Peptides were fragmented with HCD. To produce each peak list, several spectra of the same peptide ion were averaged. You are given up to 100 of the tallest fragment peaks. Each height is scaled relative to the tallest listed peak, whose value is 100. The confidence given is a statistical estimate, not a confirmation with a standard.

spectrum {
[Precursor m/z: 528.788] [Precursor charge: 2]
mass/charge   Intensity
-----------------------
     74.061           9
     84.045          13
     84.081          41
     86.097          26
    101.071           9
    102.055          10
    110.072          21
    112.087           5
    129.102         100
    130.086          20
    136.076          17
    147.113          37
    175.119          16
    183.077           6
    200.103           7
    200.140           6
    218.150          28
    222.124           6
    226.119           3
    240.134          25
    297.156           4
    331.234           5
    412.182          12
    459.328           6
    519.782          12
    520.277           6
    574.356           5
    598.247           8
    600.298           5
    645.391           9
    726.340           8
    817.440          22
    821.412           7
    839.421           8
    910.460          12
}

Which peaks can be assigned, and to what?
147.11 [y_1], 218.15 [y_2], 331.23 [y_3], 459.33 [y_4], 574.36 [y_5], 645.39 [y_6], 817.44 [y_8], 240.13 [b_2], 297.16 [b_3], 412.18 [b_4], 598.25 [b_6], 726.34 [b_7], 839.42 [b_8], 910.46 [b_9], 129.10 [y_1-H2O], 130.09 [y_1-NH3], 200.14 [y_2-H2O], 222.12 [b_2-H2O], 821.41 [b_8-H2O], 84.05 [a_1], 519.78 [parent-H2O²⁺], 520.28 [parent-NH3²⁺], 84.08 [K-NH3 immonium], 86.10 [L/I immonium]

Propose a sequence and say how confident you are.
{"Q(-17.03)KGDADKIAK": "confident"}

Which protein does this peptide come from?
Protein YqjC (yqjC, P42616), residues 93 to 102.

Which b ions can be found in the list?
b2, b3, b4, b6, b7, b8 and b9.

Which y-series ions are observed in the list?
y1, y2, y3, y4, y5, y6 and y8.